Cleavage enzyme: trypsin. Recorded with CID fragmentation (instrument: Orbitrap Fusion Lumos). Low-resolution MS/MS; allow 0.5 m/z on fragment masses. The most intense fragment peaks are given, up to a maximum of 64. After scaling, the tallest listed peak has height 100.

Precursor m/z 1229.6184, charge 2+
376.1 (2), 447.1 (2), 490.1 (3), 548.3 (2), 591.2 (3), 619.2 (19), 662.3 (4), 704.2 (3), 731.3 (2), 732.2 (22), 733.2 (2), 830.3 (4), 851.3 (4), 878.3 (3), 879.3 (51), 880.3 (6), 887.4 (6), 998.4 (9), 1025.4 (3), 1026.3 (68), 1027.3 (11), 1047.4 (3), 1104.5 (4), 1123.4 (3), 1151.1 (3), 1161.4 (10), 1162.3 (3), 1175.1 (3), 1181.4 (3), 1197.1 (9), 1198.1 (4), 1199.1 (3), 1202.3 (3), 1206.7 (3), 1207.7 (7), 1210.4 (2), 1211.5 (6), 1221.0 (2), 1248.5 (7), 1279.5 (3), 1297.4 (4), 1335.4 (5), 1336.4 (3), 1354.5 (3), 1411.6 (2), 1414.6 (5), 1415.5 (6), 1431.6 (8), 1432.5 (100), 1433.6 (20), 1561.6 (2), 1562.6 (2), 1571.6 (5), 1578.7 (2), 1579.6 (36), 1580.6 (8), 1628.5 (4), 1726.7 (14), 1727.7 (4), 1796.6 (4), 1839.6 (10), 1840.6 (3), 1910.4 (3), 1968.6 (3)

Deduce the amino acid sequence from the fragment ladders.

The precursor ion at m/z 1229.6184 carries charge 2+, so its neutral mass is 2457.222 Da.

y series (read from the C-terminus; start 19.018, water plus a proton):
y1 376.1: +357.1 = K(+229.16)
y2 447.1: +71.0 = A
y3 548.3: +101.2 = T
y4 662.3: +114.0 = N
y5 733.2: +70.9 = A
y6 830.3: +97.1 = P
y7 887.4: +57.1 = G
y8 1047.4: +160.0 = C(+57.02)
y9 1104.5: +57.1 = G
y10 1161.4: +56.9 = G
y11 1248.5: +87.1 = S
y12 1335.4: +86.9 = S
y13 1432.5: +97.1 = P
y14 1579.6: +147.1 = F
y15 1726.7: +147.1 = F
y16 1839.6: +112.9 = L/I
Step from the final y ion to the whole peptide (MH+): 618.6 = a stretch of undetermined residues

The b ions, taken from the N-terminus, build up from a proton (1.007):
b2 490.1: +489.1 = a gap, perhaps E + M, or F + L/I, or L/I + M(+15.99), or P + Y, after taking off the terminal +229.16
b3 619.2: +129.1 = E
b4 732.2: +113.0 = L/I
b5 879.3: +147.1 = F
b6 1026.3: +147.0 = F
b7 1123.4: +97.1 = P
b8 1210.4: +87.0 = S
b9 1297.4: +87.0 = S
b10 1354.5: +57.1 = G
b11 1411.6: +57.1 = G
b12 1571.6: +160.0 = C(+57.02)
b13 1628.5: +56.9 = G
b15 1796.6: +168.1 = a gap, perhaps A + P

From these steps alone: <489.1>ELFFPSSGGC[Carbamidomethyl]GPANTAK[TMT6plex]. I and L are not distinguished.

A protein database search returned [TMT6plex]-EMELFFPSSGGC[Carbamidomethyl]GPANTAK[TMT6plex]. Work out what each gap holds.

489.1 = [TMT6plex]-EM (calculated 489.246)
Whole peptide: calculated 2457.207 Da, measured 2457.222.

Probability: 99%
What each peak is: 376.1 (y1 +K[TMT6plex]); 447.1 (y2 +A); 548.3 (y3 +T); 662.3 (y4 +N); 733.2 (y5 +A); 830.3 (y6 +P); 887.4 (y7 +G); 1047.4 (y8 +C[Carbamidomethyl]); 1104.5 (y9 +G); 1161.4 (y10 +G); 1248.5 (y11 +S); 1335.4 (y12 +S); 1432.5 (y13 +P); 1579.6 (y14 +F); 1726.7 (y15 +F); 1839.6 (y16 +L); 490.1 (b2 +[TMT6plex]-EM); 619.2 (b3 +E); 732.2 (b4 +L); 879.3 (b5 +F); 1026.3 (b6 +F); 1123.4 (b7 +P); 1210.4 (b8 +S); 1297.4 (b9 +S); 1354.5 (b10 +G); 1411.6 (b11 +G); 1571.6 (b12 +C[Carbamidomethyl]); 1628.5 (b13 +G); 1796.6 (b15 +PA); 1414.6 (y13-H2O); 1415.5 (y13-NH3); 1561.6 (y14-H2O); 1279.5 (b9-H2O); 591.2 (a3); 704.2 (a4); 851.3 (a5); 998.4 (a6); 880.3 (b5 M+1); 1027.3 (b6 M+1); 1162.3 (y10 M+1); 1433.6 (y13 M+1); 1580.6 (y14 M+1); 1727.7 (y15 M+1); 1840.6 (y16 M+1)